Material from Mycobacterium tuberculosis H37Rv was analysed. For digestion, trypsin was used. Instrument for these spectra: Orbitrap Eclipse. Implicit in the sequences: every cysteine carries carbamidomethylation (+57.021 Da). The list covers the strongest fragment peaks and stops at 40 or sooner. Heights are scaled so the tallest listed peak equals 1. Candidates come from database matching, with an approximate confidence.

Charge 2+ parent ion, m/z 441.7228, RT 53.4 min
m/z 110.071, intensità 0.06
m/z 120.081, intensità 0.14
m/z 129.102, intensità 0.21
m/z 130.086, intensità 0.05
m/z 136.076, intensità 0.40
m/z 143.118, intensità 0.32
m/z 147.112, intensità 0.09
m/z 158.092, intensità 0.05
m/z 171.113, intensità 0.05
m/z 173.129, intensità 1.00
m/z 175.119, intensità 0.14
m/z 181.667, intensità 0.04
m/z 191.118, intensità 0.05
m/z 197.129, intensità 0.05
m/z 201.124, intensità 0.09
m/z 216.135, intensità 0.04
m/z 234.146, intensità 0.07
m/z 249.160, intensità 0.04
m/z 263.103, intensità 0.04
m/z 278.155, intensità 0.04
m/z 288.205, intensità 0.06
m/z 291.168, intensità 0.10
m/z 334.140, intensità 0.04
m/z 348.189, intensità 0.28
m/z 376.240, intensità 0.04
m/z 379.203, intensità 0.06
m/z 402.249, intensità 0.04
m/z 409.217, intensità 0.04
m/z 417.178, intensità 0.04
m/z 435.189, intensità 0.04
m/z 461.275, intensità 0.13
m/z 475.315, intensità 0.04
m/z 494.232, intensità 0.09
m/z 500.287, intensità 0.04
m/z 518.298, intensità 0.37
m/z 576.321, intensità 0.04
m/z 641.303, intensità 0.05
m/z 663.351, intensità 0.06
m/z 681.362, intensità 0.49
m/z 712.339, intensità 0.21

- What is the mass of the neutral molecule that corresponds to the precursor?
  The expression (m/z − 1.00728) × 2 evaluates to 881.431 Da.

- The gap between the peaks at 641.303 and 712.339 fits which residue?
  The peaks are 71.036 apart, matching alanine (A) with residue mass 71.037.

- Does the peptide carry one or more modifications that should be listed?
  Negative.

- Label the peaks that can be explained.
  147.112 → y1
278.155 → y2
379.203 → y3
494.232 → y4
641.303 → y5
712.339 → y6
171.113 → b2
129.102 → y1-H2O
130.086 → y1-NH3
143.118 → a2
334.140 → int AFD
435.189 → int AFDT
120.081 → imm. F

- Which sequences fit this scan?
  AVAFDTMK
Posterior probability: 99%
Probably co-isolated: SLYGLGGSK (2+), giving b2 201.124, y2 234.146, y3 291.168, y4 348.189, y5 461.275, y6 518.298, y7 681.362